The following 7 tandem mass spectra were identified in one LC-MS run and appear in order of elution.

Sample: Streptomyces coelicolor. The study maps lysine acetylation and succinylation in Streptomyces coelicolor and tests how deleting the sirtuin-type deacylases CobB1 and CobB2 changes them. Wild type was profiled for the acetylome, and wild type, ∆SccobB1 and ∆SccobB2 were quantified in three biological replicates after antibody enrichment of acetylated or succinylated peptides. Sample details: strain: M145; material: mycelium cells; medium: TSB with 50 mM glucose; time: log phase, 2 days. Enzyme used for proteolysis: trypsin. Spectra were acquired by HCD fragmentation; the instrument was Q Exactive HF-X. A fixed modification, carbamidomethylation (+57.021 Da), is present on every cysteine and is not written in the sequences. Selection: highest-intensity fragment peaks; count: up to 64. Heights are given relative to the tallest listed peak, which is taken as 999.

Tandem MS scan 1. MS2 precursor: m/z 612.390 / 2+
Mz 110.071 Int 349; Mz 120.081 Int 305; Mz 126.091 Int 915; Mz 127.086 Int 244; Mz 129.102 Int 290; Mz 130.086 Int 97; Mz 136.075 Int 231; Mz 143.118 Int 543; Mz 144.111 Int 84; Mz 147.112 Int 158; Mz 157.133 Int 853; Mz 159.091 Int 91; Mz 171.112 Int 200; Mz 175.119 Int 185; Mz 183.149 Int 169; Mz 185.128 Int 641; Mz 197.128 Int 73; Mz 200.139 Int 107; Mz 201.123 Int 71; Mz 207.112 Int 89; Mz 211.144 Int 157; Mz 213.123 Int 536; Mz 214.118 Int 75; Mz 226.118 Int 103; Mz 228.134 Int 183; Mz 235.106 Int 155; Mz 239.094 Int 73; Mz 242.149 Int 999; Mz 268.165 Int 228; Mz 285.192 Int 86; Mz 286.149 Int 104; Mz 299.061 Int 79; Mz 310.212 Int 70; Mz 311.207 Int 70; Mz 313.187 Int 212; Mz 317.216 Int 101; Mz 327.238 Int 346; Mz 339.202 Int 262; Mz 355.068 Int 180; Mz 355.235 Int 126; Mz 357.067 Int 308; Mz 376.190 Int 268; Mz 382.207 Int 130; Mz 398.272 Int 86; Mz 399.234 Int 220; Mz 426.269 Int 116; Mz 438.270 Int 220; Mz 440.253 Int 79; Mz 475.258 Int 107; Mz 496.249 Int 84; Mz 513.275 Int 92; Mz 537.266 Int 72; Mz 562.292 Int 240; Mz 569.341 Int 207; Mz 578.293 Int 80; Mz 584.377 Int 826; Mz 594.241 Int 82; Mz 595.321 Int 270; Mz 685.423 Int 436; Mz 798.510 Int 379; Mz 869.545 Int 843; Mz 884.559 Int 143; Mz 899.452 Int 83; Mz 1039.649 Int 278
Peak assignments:
m/z 147.112: y1 +K
m/z 317.216: y3 +AV
m/z 584.377: y5 +PK[+42.0106]
m/z 685.423: y6 +T
m/z 798.510: y7 +L
m/z 869.545: y8 +A
m/z 1039.649: y10 +GI
m/z 185.128: b2 +AL
m/z 242.149: b3 +G
m/z 355.235: b4 +I
m/z 426.269: b5 +A
m/z 129.102: y1-H2O
m/z 130.086: y1-NH3
m/z 157.133: a2
m/z 327.238: a4
m/z 339.202: internal PK[+42.0106]A
m/z 438.270: internal PK[+42.0106]AV
m/z 440.253: internal TPK[+42.0106]A
m/z 126.091: imm K(ac)-NH3
m/z 143.118: imm K(ac)
Top hit: ALGIALTPK[+42.0106]AVK
Estimated confidence: very strong, 99%

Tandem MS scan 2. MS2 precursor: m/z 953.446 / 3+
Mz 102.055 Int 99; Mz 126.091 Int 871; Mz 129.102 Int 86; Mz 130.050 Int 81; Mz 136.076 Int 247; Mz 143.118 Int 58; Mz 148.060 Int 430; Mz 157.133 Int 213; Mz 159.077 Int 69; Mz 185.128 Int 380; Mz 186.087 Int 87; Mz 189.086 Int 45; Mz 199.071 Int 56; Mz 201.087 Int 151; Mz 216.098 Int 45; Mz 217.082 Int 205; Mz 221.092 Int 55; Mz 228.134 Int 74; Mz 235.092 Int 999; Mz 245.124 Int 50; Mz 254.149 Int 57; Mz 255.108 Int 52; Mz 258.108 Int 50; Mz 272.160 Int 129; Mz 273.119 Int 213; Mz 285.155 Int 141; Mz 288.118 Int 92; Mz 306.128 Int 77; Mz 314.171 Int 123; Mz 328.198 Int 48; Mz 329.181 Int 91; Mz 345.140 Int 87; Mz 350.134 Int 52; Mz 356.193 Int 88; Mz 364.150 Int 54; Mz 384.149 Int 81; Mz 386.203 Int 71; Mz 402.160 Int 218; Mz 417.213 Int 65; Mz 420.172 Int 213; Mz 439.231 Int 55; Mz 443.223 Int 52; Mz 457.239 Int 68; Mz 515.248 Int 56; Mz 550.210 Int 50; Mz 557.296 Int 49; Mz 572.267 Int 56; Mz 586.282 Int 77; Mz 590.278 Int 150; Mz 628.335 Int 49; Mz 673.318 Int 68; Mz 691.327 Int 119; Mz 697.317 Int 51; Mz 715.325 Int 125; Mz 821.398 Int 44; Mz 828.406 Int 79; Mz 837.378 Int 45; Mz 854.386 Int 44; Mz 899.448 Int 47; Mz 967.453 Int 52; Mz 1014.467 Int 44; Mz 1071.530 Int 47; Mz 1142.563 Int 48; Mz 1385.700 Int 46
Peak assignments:
m/z 148.060: y1 +E
m/z 235.092: y2 +S
m/z 306.128: y3 +A
m/z 420.172: y5 +GG
m/z 590.278: y6 +K[+42.0106]
m/z 691.327: y7 +T
m/z 854.386: y8 +Y
m/z 185.128: b2 +IA
m/z 314.171: b3 +E
m/z 515.248: b6 +SGG
m/z 586.282: b7 +A
m/z 715.325: b8 +E
m/z 828.406: b9 +L
m/z 899.448: b10 +A
m/z 1014.467: b11 +D
m/z 1142.563: b12 +K
m/z 628.335: b13 2+ +L
m/z 821.398: b17 2+
m/z 967.453: b19 2+ +YE
m/z 130.050: y1-H2O
m/z 217.082: y2-H2O
m/z 288.118: y3-H2O
m/z 345.140: y4-H2O
m/z 402.160: y5-H2O
m/z 572.267: y6-H2O
m/z 673.318: y7-H2O
m/z 697.317: b8-H2O
m/z 157.133: a2
m/z 159.077: internal AS
m/z 186.087: internal GGA
m/z 201.087: internal AE
m/z 216.098: internal GAS
m/z 221.092: internal GY
m/z 228.134: internal K[+42.0106]G
m/z 254.149: internal TK[+42.0106]-H2O
m/z 258.108: internal GAE
m/z 272.160: internal TK[+42.0106]
m/z 273.119: internal SGGA
m/z 285.155: internal K[+42.0106]GG
m/z 329.181: internal TK[+42.0106]G
m/z 350.134: internal EGY
m/z 356.193: internal K[+42.0106]GGA
m/z 364.150: internal YEA
m/z 386.203: internal TK[+42.0106]GG
m/z 102.055: imm E
m/z 126.091: imm K(ac)-NH3
m/z 136.076: imm Y
m/z 143.118: imm K(ac)
Top hit: IAESGGAELADKLEAEGYEAYTK[+42.0106]GGASE
Estimated confidence: very strong, 99%

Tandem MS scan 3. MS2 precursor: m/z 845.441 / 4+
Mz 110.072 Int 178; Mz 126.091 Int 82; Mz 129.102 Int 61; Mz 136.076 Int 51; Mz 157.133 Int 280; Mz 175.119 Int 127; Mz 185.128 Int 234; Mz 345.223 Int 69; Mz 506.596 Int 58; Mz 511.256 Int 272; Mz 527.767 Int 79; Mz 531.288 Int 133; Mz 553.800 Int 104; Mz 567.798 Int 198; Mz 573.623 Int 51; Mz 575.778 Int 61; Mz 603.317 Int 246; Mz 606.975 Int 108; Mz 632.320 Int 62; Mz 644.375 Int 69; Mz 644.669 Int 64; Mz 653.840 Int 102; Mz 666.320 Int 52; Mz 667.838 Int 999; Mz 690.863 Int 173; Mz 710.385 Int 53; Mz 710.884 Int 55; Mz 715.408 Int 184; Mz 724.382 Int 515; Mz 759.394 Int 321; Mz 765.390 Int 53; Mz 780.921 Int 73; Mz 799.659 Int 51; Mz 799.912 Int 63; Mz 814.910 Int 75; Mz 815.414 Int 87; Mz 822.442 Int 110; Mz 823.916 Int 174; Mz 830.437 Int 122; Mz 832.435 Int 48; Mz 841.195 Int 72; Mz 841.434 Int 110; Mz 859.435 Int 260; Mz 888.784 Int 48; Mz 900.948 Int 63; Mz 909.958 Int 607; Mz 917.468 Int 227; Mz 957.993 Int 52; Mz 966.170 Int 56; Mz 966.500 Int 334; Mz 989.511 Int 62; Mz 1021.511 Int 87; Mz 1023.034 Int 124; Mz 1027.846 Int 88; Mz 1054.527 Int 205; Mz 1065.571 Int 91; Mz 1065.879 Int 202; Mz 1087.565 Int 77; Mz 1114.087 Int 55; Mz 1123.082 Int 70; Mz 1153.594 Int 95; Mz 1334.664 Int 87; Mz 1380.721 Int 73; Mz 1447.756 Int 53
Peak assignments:
m/z 175.119: y1 +R
m/z 345.223: y3 +VA
m/z 531.288: y5 +GE
m/z 644.375: y6 +L
m/z 715.408: y7 +A
m/z 830.437: y8 +D
m/z 917.468: y9 +S
m/z 1054.527: y10 +H
m/z 527.767: y10 2+
m/z 1153.594: y11 +V
m/z 1380.721: y13 +GK[+42.0106]
m/z 690.863: y13 2+
m/z 759.394: y14 2+ +H
m/z 506.596: y14 3+
m/z 823.916: y15 2+ +E
m/z 859.435: y16 2+ +A
m/z 909.958: y17 2+ +T
m/z 606.975: y17 3+
m/z 966.500: y18 2+ +I
m/z 644.669: y18 3+
m/z 1023.034: y19 2+ +L
m/z 1087.565: y20 2+ +E
m/z 1123.082: y21 2+ +A
m/z 989.511: y27 3+
m/z 1027.846: y28 3+ +D
m/z 185.128: b2 +AL
m/z 1021.511: b9
m/z 511.256: b9 2+
m/z 567.798: b10 2+ +I
m/z 603.317: b11 2+ +A
m/z 1334.664: b12 +E
m/z 667.838: b12 2+
m/z 1447.756: b13 +L
m/z 724.382: b13 2+
m/z 780.921: b14 2+ +I
m/z 888.784: b24 3+
m/z 653.840: y12-NH3 2+
m/z 814.910: y15-H2O 2+
m/z 900.948: y17-H2O 2+
m/z 957.993: y18-NH3 2+
m/z 822.442: b15-H2O 2+
m/z 157.133: a2
m/z 110.072: imm H
m/z 126.091: imm K(ac)-NH3
m/z 815.414: y15-H2O 2+ isotope
Top hit: ALLDAHRDEIAELITAEHGK[+42.0106]VHSDALGEVAR
Estimated confidence: very strong, 99%

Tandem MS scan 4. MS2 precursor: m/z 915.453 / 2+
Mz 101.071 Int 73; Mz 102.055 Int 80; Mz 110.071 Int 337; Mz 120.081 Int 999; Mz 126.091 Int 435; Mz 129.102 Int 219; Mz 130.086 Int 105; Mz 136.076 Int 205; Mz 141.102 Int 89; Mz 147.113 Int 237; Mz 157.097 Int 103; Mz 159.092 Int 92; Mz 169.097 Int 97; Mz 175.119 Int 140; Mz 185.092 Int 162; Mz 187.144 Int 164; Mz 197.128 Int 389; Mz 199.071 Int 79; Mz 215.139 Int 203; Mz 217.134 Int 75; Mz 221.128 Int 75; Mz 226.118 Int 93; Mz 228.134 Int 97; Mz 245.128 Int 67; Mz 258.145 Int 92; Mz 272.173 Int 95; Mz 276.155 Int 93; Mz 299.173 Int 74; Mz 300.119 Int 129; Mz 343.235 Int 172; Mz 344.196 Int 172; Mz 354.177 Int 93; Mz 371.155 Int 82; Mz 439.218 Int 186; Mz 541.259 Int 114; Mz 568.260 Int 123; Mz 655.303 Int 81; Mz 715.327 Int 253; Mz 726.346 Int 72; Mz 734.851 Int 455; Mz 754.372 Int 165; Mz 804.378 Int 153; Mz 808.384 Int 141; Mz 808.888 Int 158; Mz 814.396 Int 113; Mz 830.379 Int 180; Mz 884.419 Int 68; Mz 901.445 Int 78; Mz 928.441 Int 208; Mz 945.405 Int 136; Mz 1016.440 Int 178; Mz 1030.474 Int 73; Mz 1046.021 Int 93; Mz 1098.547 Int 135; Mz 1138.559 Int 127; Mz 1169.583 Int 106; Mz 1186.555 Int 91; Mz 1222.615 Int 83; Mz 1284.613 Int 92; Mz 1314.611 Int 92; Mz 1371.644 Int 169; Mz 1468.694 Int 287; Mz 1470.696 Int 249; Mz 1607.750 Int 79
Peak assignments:
m/z 147.113: y1 +K
m/z 276.155: y2 +E
m/z 439.218: y3 +Y
m/z 568.260: y4 +E
m/z 715.327: y5 +F
m/z 814.396: y6 +V
m/z 928.441: y7 +N
m/z 1098.547: y8 +K[+42.0106]
m/z 1169.583: y9 +A
m/z 1284.613: y10 +D
m/z 1371.644: y11 +S
m/z 1468.694: y12 +P
m/z 734.851: y12 2+
m/z 808.384: y13 2+ +F
m/z 215.139: b2 +IT
m/z 129.102: y1-H2O
m/z 130.086: y1-NH3
m/z 258.145: y2-H2O
m/z 541.259: y8-NH3 2+
m/z 197.128: b2-H2O
m/z 344.196: b3-H2O
m/z 187.144: a2
m/z 157.097: internal PS-CO
m/z 185.092: internal PS
m/z 217.134: internal FP-CO
m/z 245.128: internal FP
m/z 300.119: internal PSD
m/z 371.155: internal PSDA
m/z 655.303: internal PSDAK[+42.0106]N
m/z 102.055: imm E
m/z 120.081: imm F
m/z 126.091: imm K(ac)-NH3
m/z 136.076: imm Y
m/z 808.888: y13 2+ isotope
Top hit: ITFPSDAK[+42.0106]NVFEYEK
Estimated confidence: very strong, 99%

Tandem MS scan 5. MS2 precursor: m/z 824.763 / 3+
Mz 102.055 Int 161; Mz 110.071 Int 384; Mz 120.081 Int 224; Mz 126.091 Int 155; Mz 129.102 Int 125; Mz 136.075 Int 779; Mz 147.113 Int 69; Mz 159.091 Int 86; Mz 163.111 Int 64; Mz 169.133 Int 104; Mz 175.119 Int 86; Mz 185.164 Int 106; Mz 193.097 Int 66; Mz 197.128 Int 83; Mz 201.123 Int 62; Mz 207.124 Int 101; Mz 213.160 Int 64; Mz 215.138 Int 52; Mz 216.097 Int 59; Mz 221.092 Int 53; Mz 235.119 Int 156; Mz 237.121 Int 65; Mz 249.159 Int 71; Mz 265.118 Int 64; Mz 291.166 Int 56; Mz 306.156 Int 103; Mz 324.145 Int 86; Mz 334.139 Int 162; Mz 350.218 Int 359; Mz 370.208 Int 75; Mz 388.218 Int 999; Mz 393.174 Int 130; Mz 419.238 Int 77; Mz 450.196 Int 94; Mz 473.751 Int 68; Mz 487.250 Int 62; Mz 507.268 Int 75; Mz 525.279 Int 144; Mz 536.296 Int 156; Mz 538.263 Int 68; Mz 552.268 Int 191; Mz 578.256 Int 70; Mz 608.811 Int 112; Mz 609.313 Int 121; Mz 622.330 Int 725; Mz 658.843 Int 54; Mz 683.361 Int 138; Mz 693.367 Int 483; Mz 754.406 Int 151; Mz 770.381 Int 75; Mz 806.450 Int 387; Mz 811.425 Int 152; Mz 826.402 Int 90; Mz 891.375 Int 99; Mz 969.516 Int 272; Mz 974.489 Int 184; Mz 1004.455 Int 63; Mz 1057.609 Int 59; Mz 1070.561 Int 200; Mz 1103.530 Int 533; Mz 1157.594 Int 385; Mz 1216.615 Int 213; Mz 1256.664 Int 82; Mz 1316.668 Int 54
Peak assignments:
m/z 147.113: y1 +K
m/z 291.166: y3 +GS
m/z 388.218: y4 +P
m/z 525.279: y5 +H
m/z 622.330: y6 +P
m/z 693.367: y7 +A
m/z 806.450: y8 +L
m/z 969.516: y9 +Y
m/z 1070.561: y10 +T
m/z 1157.594: y11 +S
m/z 1256.664: y12 +V
m/z 213.160: b2 +IV
m/z 350.218: b3 +H
m/z 536.296: b4 +W
m/z 683.361: b5 +F
m/z 754.406: b6 +A
m/z 811.425: b7 +G
m/z 974.489: b8 +Y
m/z 1103.530: b9 +E
m/z 552.268: b9 2+
m/z 1216.615: b10 +L
m/z 608.811: b10 2+
m/z 129.102: y1-H2O
m/z 370.208: y4-H2O
m/z 507.268: y5-H2O
m/z 185.164: a2
m/z 193.097: internal GY-CO
m/z 207.124: internal PH-CO
m/z 221.092: internal GY
m/z 235.119: internal PH
m/z 237.121: internal TY-CO
m/z 265.118: internal TY
m/z 306.156: internal APH
m/z 324.145: internal HW
m/z 419.238: internal LAPH
m/z 102.055: imm E
m/z 110.071: imm H
m/z 120.081: imm F
m/z 136.075: imm Y
m/z 159.091: imm W
m/z 609.313: b10 2+ isotope
Top hit: IVHWFAGYELVSTYLAPHPGSK
Estimated confidence: very strong, 99%

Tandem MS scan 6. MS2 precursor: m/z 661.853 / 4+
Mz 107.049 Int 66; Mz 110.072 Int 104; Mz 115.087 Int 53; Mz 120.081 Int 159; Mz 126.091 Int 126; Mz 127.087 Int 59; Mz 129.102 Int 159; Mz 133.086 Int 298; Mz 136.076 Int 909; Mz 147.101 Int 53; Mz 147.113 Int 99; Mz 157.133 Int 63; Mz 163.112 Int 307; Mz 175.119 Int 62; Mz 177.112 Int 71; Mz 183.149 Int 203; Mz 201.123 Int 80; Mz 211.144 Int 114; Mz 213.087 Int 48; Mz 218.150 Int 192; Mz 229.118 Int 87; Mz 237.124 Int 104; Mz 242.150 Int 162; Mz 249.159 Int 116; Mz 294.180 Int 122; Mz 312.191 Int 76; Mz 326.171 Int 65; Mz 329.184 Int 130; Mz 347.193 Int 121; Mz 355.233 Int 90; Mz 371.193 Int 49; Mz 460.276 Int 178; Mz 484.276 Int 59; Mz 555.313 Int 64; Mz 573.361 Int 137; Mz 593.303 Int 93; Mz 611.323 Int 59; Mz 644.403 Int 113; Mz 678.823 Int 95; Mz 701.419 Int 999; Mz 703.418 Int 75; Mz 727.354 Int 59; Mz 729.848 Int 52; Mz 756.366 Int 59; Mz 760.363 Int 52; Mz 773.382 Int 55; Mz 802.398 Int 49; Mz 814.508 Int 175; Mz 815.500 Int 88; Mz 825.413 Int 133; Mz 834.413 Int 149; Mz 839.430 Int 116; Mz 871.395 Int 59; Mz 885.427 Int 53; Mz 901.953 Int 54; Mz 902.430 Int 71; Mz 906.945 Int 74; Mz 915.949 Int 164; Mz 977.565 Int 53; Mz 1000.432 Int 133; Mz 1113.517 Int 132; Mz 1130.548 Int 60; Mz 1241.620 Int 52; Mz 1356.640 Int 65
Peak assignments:
m/z 147.113: y1 +K
m/z 218.150: y2 +A
m/z 347.193: y3 +E
m/z 460.276: y4 +L
m/z 573.361: y5 +L
m/z 644.403: y6 +A
m/z 701.419: y7 +G
m/z 814.508: y8 +I
m/z 977.565: y9 +Y
m/z 229.118: b2 +ID
m/z 593.303: b5 +GK[+42.0106]H
m/z 756.366: b6 +Y
m/z 871.395: b7 +D
m/z 1000.432: b8 +E
m/z 1113.517: b9 +L
m/z 1241.620: b10 +K
m/z 1356.640: b11 +D
m/z 678.823: b11 2+
m/z 727.354: b12 2+ +P
m/z 834.413: b14 2+ +LT
m/z 915.949: b15 2+ +Y
m/z 129.102: y1-H2O
m/z 329.184: y3-H2O
m/z 825.413: b14-H2O 2+
m/z 906.945: b15-H2O 2+
m/z 201.123: a2
m/z 183.149: internal PL-CO
m/z 211.144: internal PL
m/z 213.087: internal DP
m/z 242.150: internal IGA
m/z 294.180: internal PLT-H2O
m/z 312.191: internal PLT
m/z 326.171: internal DPL
m/z 355.233: internal IGAL
m/z 110.072: imm H
m/z 126.091: imm K(ac)-NH3
m/z 136.076: imm Y
Top hit: IDGK[+42.0106]HYDELKDPLTYIGALLEAK
Estimated confidence: very strong, 99%

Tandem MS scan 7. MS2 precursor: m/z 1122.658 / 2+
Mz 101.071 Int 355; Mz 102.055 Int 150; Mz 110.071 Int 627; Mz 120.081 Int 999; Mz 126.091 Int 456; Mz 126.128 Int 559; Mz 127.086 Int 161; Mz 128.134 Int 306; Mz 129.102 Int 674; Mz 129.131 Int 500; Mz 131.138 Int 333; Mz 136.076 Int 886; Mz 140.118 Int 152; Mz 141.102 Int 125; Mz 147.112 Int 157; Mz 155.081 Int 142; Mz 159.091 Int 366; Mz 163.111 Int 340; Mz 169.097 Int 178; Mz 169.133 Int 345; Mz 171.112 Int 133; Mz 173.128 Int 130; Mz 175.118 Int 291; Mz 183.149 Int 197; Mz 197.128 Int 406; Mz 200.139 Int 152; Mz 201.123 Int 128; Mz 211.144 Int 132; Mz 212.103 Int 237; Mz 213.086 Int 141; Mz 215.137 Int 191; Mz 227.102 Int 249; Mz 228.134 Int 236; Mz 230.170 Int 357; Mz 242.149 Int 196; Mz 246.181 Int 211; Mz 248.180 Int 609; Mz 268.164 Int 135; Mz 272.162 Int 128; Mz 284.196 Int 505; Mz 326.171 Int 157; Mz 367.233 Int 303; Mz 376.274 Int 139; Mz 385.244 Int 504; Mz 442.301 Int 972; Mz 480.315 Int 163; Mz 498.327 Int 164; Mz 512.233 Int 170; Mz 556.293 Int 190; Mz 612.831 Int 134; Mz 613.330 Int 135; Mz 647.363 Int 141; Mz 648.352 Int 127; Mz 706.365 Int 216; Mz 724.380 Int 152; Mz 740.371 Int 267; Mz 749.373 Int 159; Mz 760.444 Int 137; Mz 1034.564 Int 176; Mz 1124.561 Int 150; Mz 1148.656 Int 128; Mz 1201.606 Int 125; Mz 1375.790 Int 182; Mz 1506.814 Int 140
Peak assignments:
m/z 147.112: y1 +K
m/z 246.181: y2 +V
m/z 442.301: y4 +PV
m/z 284.196: b2 +LK[+42.0106]
m/z 385.244: b3 +T
m/z 498.327: b4 +L
m/z 129.102: y1-H2O
m/z 367.233: b3-H2O
m/z 480.315: b4-H2O
m/z 228.134: internal GAV
m/z 101.071: imm Q
m/z 126.091: imm K(ac)-NH3
m/z 136.076: imm Y
Top hit: LK[+42.0106]TLLQMGAVLTYAASVPVVK
Estimated confidence: strong, 85%
Competing matches: something unlisted [very weak, 15%]